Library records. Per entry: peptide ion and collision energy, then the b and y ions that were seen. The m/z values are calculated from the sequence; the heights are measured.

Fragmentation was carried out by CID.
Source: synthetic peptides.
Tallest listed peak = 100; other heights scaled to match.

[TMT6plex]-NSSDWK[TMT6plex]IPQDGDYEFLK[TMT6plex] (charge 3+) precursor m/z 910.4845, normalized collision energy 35
344.213 4 b1+
376.276 14 y1+
431.245 1 b2+
489.360 7 y2+
518.277 2 b3+
550.795 1 y7++
588.824 37 b6++
633.304 43 b4+
636.428 18 y3+
645.366 62 b7++
672.338 2 y9++
693.893 2 b8++
720.864 8 y10++
757.922 9 b9++
765.471 6 y4+
777.406 2 y11++
815.435 100 b10++
819.383 4 b5+
843.946 2 b11++
928.534 25 y5+
956.035 5 y12++
982.991 4 b13++
1043.561 4 y6+
1047.513 9 b14++
1049.075 59 y13++
1100.583 41 y7+
1121.047 8 b15++
1150.104 4 y15++
1176.641 9 b6+
1177.589 9 b16++
1193.620 3 y16++
1215.609 5 y8+
1289.725 17 b7+
1440.721 36 y10+
1553.805 3 y11+

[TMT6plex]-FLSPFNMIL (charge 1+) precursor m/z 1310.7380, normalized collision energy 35
377.239 3 b1+
490.323 11 b2+
577.355 28 b3+
734.391 5 y6+
821.476 10 b5+
934.507 1 y8+
935.519 30 b6+
1066.559 75 b7+
1179.643 100 b8+

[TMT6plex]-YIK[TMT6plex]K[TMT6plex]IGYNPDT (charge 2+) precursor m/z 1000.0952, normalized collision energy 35
393.234 1 b1+
506.318 1 b2+
666.273 1 y6+
667.462 13 b5++
695.973 7 b6++
777.505 11 b7++
779.357 1 y7+
803.982 2 y10++
834.526 68 b8++
863.576 6 b3+
883.053 5 b9++
940.566 100 b10++
1136.615 2 y8+
1220.833 3 b4+
1333.917 2 b5+
1493.873 2 y9+
1554.002 1 b7+
1668.045 1 b8+

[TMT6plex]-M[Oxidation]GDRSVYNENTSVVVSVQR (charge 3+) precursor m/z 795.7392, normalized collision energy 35
649.306 33 b9++
687.415 67 y6+
849.901 33 b13++
873.515 33 y8+
899.436 33 b14++
918.982 100 y16++
1088.606 33 y10+

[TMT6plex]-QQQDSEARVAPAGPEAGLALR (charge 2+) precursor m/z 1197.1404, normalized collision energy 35
358.229 4 b1+
359.240 3 y3+
486.287 6 b2+
529.346 4 y5+
600.383 33 y6+
614.346 8 b3+
724.920 15 y15++
729.425 100 y7+
784.405 3 b13++
789.442 1 y16++
816.405 5 b5+
826.478 6 y8+
832.931 78 b14++
883.500 12 y9+
890.471 5 y18++
897.453 6 b15++
932.971 1 b16++
945.448 32 b6+
954.537 8 y10+
961.482 6 b17++
1016.485 9 b7+
1018.024 14 b18++
1018.530 14 y20++
1051.589 27 y11+
1053.542 19 b19++
1110.084 35 b20++
1122.627 27 y12+
1172.586 14 b8+
1221.695 13 y13+
1271.654 8 b9+
1342.691 18 b10+
1377.796 5 y14+
1439.744 1 b11+
1448.833 28 y15+
1510.781 13 b12+
1567.803 6 b13+
1664.908 87 y17+
1779.935 1 y18+
1793.898 33 b15+
1921.957 1 b17+

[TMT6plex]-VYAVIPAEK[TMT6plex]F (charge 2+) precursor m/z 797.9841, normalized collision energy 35
329.239 15 b1+
492.302 16 b2+
523.344 14 y2+
563.339 31 b3+
652.387 5 y3+
662.407 59 b4+
715.445 19 b9++
723.424 4 y4+
775.492 61 b5+
820.477 100 y5+
933.561 31 y6+
943.581 2 b7+
1032.629 17 y7+
1072.624 5 b8+
1103.666 14 y8+
1266.729 25 y9+

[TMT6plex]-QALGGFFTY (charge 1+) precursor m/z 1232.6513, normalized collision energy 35
358.229 12 b1+
429.266 26 b2+
542.350 41 b3+
599.371 25 b4+
656.393 41 b5+
803.461 96 b6+
875.430 3 y8+
950.530 100 b7+
1051.577 92 b8+

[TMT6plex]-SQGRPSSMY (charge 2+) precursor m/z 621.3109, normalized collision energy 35
182.081 3 y1+
313.122 9 y2+
317.202 21 b1+
329.695 36 b4++
370.673 1 y6++
378.222 4 b5++
399.184 3 y7++
400.154 4 y3+
421.738 6 b6++
445.261 21 b2+
463.213 2 y8++
465.254 43 b7++
487.186 3 y4+
502.282 17 b3+
530.774 100 b8++
584.238 48 y5+
658.383 46 b4+
740.340 4 y6+
797.361 22 y7+
842.468 2 b6+
925.420 22 y8+
929.500 5 b7+
1060.541 4 b8+